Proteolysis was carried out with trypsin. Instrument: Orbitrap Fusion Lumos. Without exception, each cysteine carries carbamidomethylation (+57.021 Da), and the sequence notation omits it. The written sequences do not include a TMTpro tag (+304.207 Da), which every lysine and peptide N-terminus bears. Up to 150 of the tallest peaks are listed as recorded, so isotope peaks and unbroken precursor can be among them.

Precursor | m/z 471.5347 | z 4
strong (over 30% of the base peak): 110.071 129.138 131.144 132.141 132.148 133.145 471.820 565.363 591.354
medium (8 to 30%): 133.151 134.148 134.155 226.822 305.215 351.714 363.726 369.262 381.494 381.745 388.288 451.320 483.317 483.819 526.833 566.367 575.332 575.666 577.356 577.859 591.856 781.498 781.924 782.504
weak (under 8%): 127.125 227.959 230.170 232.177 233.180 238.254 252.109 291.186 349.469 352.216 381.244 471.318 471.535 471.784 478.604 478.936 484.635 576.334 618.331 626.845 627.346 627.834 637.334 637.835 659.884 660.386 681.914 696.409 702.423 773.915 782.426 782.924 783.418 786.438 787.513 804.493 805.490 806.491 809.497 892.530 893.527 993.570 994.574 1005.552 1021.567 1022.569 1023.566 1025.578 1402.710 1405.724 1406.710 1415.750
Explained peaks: y1 at 451.320 | y2 at 565.363 | y3 at 702.423 | y3²⁺ at 351.714 | b1²⁺ at 369.262 | b3²⁺ at 483.317 | b4²⁺ at 526.833 | b5²⁺ at 591.354 | b6²⁺ at 659.884 | precursor⁴⁺ at 471.535 | int. HN at 252.109 | immonium H at 110.071 | whole tag at 305.215 | tag reporter at 127.125 | tag reporter at 129.138 | tag reporter at 131.144 | tag reporter at 132.141 | tag reporter at 132.148 | tag reporter at 133.145 | tag reporter at 133.151 | tag reporter at 134.148 | tag reporter at 134.155 | y3²⁺ M+1 at 352.216 | precursor⁴⁺ M+1 at 471.784 | b3²⁺ M+1 at 483.819 | y2 M+1 at 566.367 | b5²⁺ M+1 at 591.856 | b6²⁺ M+1 at 660.386
Peptide call: KLDSEHNK 0.99
Mods: only the fixed ones
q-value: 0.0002
Residues the ladder does not order: L2-D3